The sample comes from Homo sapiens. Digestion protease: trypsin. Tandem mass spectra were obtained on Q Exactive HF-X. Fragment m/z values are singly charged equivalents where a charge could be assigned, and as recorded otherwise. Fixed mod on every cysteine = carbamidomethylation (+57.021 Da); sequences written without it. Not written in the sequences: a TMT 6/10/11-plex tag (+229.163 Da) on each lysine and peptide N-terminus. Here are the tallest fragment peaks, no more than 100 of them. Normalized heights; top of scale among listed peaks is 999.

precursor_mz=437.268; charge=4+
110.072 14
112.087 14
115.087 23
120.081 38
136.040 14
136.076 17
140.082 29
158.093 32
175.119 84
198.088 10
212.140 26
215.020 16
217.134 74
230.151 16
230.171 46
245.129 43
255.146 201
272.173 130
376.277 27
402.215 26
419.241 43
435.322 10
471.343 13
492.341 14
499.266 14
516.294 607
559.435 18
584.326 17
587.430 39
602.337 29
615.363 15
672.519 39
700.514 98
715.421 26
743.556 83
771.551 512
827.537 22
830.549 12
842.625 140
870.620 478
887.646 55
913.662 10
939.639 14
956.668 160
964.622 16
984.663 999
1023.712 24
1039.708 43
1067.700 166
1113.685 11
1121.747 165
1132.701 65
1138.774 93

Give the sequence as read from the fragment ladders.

The precursor appears at m/z 437.268 with charge 4+; its neutral mass is 1745.043 Da.

y series, reading in from the C-terminus, initial value water plus a proton (19.018):
y1 175.119: +156.101 = R
y2 272.173: +97.054 = P
y3 419.241: +147.068 = F
y4 516.294: +97.053 = P
y5 615.363: +99.069 = V
Last y -> MH+ (whole peptide): 1130.69 = an unassigned stretch

From a start of one proton (1.007), the b ions read from the N-terminal end:
b1 587.430: +586.423 = K(+229.16) with the terminal +229.16
b2 700.514: +113.084 = L/I
b3 771.551: +71.037 = A
b4 870.620: +99.069 = V
b5 984.663: +114.043 = N

Across the two ladders, b 984.663 to the complement of y 615.363: 147.03 = M(+15.99)

The peptide assignment is KLAVNM[Oxidation]VPFPR, for which the calculated mass is 1745.043 Da. The mass differences alone cannot distinguish L from I.

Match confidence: very strong, 99%
Matched peaks:
  175.12 y(1)
  272.17 y(2)
  419.24 y(3)
  516.29 y(4)
  615.36 y(5)
  587.43 b(1)
  700.51 b(2)
  771.55 b(3)
  870.62 b(4)
  984.66 b(5)
  158.09 y(1)-17
  255.15 y(2)-17
  402.22 y(3)-17
  499.27 y(4)-17
  1067.70 b(6)-64
  1113.69 b(6)-18
  559.44 a(1)
  672.52 a(2)
  743.56 a(3)
  842.63 a(4)
  956.67 a(5)
  217.13 int PF-28
  245.13 int PF
  112.09 imm. R-17
  120.08 imm. F
  230.17 tag ion